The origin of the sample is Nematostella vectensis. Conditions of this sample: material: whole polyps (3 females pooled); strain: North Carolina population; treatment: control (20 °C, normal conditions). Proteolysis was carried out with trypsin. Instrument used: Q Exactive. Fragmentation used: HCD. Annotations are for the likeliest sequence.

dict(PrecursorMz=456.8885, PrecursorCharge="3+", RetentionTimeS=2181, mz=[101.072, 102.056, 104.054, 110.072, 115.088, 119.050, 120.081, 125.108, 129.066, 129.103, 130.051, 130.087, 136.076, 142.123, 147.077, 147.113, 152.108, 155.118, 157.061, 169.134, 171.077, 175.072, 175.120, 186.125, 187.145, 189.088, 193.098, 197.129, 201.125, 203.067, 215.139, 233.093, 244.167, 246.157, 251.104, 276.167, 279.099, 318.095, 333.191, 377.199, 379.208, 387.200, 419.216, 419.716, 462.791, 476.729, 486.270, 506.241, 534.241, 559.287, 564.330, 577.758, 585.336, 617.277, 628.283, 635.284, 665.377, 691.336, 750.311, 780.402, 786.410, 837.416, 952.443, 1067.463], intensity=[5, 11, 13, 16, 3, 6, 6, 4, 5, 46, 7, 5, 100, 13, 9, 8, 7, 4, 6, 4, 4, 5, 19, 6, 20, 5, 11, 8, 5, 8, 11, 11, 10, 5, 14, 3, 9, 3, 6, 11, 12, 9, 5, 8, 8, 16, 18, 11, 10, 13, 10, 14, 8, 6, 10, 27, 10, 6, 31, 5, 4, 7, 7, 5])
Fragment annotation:
y1: 175.12
y3: 379.21
y5: 564.33
y6: 665.38
y6^2: 333.19
y7: 780.40
y8: 837.42
y8^2: 419.22
y9: 952.44
y9^2: 476.73
y10^2: 534.24
y11^2: 577.76
y12^2: 628.28
b2: 215.14
b2-H2O: 197.13
a2: 187.15
int. SDD: 318.10
imm F: 120.08
Best candidate: LTSDDGDTGKGFR - 0.99
Modified residues: none
Elemental formula: C56H89N17O23
Theoretical neutral mass: 1367.6317 Da
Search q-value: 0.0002
Taxon: Nematostella vectensis
Order taken from the database: G9-K10, G11-F12